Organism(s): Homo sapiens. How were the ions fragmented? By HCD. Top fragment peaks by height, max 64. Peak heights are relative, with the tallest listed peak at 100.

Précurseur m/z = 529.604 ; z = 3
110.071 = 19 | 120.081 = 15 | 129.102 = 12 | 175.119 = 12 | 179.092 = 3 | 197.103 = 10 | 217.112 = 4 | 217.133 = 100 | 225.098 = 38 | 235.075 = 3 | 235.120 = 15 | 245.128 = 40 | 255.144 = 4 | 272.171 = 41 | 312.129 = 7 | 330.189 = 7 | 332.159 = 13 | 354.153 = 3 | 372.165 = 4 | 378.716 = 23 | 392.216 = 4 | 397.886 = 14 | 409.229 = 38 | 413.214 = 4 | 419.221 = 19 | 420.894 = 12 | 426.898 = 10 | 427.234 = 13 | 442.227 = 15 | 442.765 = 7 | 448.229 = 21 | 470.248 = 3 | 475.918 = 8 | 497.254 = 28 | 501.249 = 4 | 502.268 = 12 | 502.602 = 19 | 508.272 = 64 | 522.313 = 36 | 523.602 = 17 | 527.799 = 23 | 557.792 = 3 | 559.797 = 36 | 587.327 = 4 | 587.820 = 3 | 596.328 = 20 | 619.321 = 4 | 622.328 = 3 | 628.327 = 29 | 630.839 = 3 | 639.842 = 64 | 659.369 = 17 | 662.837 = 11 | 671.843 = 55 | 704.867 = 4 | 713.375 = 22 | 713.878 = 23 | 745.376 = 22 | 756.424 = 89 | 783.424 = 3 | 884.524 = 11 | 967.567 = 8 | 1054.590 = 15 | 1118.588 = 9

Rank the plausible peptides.
PFSHSM(+15.99)KPHLHPR, near certain

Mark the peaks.
a2 = 217.13; y6 = 756.42; y11-CH4SO 2+ = 639.84; p-CH4SO 3+ = 508.27; y11 2+ = 671.84; y2 = 272.17; b2 = 245.13; y3 = 409.23; internal SH = 225.10; y9 2+ = 559.80; y4 = 522.31; y10 2+ = 628.33; y12 3+ = 497.25; y9-CH4SO 2+ = 527.80; y6 2+ = 378.72; y12-CH4SO 2+ 13C = 713.88; y12-CH4SO 2+ = 713.38; y12 2+ = 745.38; y11 3+ = 448.23; y10-CH4SO 2+ = 596.33; H immonium = 110.07; y10 3+ = 419.22; p-H2O 3+ = 523.60; y5 = 659.37; F immonium = 120.08; internal PH = 235.12; y9-CH4SO = 1054.59; b3 = 332.16; y1 = 175.12; y11-H2O 2+ = 662.84; y7 = 884.52; internal SH-CO = 197.10; y9 = 1118.59; internal SHS = 312.13; y5 2+ = 330.19; y7 2+ = 442.77; internal FSH = 372.17; y10-H2O 2+ = 619.32; y2-NH3 = 255.14; internal FSH-H2O = 354.15; internal SM(+15.99) = 235.08